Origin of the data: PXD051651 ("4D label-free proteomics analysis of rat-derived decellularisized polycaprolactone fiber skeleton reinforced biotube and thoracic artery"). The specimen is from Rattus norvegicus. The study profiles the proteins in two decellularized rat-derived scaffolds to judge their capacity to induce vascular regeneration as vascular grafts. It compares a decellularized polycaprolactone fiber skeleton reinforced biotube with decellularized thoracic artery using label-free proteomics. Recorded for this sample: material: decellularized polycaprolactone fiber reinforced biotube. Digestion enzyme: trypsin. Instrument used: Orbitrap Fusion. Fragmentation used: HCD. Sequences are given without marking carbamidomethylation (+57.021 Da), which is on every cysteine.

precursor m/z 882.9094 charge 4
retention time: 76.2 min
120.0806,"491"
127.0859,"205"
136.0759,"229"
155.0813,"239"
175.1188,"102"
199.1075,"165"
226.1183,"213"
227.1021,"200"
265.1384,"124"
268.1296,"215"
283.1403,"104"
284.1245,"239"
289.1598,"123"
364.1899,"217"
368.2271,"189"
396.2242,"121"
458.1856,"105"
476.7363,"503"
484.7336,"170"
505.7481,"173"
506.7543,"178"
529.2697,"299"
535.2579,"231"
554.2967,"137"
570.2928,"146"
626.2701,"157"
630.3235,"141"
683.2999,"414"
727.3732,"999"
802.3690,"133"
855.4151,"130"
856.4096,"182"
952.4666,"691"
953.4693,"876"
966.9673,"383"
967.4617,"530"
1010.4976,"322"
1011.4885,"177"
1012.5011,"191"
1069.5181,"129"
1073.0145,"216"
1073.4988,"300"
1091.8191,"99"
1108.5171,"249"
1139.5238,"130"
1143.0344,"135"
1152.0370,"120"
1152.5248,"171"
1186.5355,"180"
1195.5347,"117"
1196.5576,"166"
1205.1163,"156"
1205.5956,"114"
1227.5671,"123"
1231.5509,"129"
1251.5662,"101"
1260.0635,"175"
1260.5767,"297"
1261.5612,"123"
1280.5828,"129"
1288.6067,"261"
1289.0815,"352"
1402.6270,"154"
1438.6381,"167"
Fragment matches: 136.0759 (imm Y), 175.1188 (y1), 265.1384 (y5++), 284.1245 (internal PDA), 364.1899 (y7++), 458.1856 (internal PDASS), 505.7481 (y10++), 529.2697 (y5), 630.3235 (y6), 727.3732 (y7), 856.4096 (y8), 953.4693 (y9), 966.9673 (b16++), 967.4617 (b16++ M+1), 1010.4976 (y10), 1073.0145 (b18++), 1108.5171 (b19++), 1139.5238 (y11), 1143.0344 (b20-H2O++), 1152.0370 (b20++), 1186.5355 (b21-H2O++), 1195.5347 (b21++), 1251.5662 (b22-NH3++), 1260.0635 (b22++), 1288.6067 (b23++)
Top candidate: [Acetyl]-MEDVTLHIVERPYSGYPDASSEGPEPTPGEAR
Chance of being right: 0.90
Mods: acetylation on the N-terminus
Chemical formula: C152H230N40O55S
Precursor mass error: -1.9 ppm
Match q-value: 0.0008
Source protein: Caveolae-associated protein 1 (Cavin1, P85125)
Location: 1-32
Residues the ladder does not order: M1-Y16, P17-D18, P28-A31